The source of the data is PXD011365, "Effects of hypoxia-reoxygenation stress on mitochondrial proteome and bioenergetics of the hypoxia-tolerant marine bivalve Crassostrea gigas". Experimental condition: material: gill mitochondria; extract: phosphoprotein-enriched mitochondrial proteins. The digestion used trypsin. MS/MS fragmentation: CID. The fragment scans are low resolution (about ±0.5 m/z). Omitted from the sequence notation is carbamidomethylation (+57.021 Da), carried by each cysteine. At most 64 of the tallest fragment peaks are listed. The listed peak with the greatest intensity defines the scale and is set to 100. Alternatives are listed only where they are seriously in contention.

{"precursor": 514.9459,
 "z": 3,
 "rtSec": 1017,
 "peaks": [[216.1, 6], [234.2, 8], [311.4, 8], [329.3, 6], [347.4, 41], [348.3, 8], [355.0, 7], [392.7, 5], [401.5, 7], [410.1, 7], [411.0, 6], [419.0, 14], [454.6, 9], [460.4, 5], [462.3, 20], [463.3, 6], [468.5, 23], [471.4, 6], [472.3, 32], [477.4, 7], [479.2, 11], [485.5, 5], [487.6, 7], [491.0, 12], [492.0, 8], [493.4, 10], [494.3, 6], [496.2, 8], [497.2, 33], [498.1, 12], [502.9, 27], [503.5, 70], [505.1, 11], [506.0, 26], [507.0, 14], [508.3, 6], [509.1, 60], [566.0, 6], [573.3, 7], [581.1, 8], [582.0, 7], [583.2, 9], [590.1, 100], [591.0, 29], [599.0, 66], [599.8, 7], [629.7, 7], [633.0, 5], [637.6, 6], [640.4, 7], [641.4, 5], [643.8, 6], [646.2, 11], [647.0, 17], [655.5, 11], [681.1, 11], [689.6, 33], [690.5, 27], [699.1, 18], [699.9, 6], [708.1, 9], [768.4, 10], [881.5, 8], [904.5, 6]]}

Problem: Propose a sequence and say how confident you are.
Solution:
1. QRKPESQVQDLSK (confidence 99%)

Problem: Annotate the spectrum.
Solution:
234.2 y2
347.4 y3
462.3 y4
689.6 y6
904.5 y8
566.0 y10^2
708.1 y12^2
472.3 y12^3
477.4 b8^2
599.0 b10^2
655.5 b11^2
216.1 y2-18
329.3 y3-18
493.4 b4-17
419.0 b7-18^2
468.5 b8-18^2
590.1 y5 or b10-18^2
699.1 b12^2 or y12-18^2
509.1 precursor-18^3
463.3 y4 M+1

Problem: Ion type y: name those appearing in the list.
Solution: y2, y3, y4, y6, y8, y10 and y12.